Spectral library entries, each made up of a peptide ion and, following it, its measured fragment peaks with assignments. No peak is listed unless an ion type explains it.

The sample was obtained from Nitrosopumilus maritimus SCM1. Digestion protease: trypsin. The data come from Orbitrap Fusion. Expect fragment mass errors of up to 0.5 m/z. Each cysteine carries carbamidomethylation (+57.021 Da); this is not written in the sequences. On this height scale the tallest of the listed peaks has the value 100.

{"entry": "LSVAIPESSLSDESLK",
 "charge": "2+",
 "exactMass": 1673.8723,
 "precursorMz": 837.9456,
 "m_z": [147.11, 201.22, 260.29, 282.29, 300.27, 343.35, 353.32, 371.32, 372.30, 456.42, 466.41, 476.41, 484.41, 596.40, 678.48, 965.55, 1173.65, 1191.65, 1192.59, 1304.70, 1305.68, 1375.77, 1376.73],
 "ab": [3, 2, 3, 10, 10, 6, 8, 30, 3, 6, 5, 2, 5, 7, 2, 4, 4, 100, 41, 6, 3, 4, 2],
 "label": ["y1", "b2", "y2", "b3-H2O", "b3", "a4", "b4-H2O", "b4", "b4 isotope", "a5", "b5-H2O", "y4", "b5", "y11(2+)", "y6", "y9", "y11-H2O", "y11", "y11 isotope", "y12", "y12 isotope", "y13", "y13 isotope"]}
How sure: firm

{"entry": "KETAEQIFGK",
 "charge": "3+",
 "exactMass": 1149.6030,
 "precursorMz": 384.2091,
 "m_z": [120.17, 129.16, 147.14, 186.19, 204.21, 240.17, 258.19, 341.21, 351.24, 352.23, 359.28, 430.28, 431.27, 464.37, 465.29, 541.29, 559.33, 560.34, 575.33, 669.34, 687.40, 688.36],
 "ab": [71, 68, 43, 20, 92, 22, 34, 9, 100, 25, 24, 36, 12, 28, 9, 10, 21, 6, 18, 7, 15, 6],
 "label": ["immonium F", "y1-H2O", "y1", "y2-H2O", "y2", "b2-H2O", "b2", "b3-H2O", "y3", "y3 isotope", "b3", "b4", "b4 isotope", "y4", "y4 isotope", "b5-H2O", "b5", "b5 isotope", "y5-NH3", "b6-H2O", "b6", "b6 isotope"]}
How sure: firm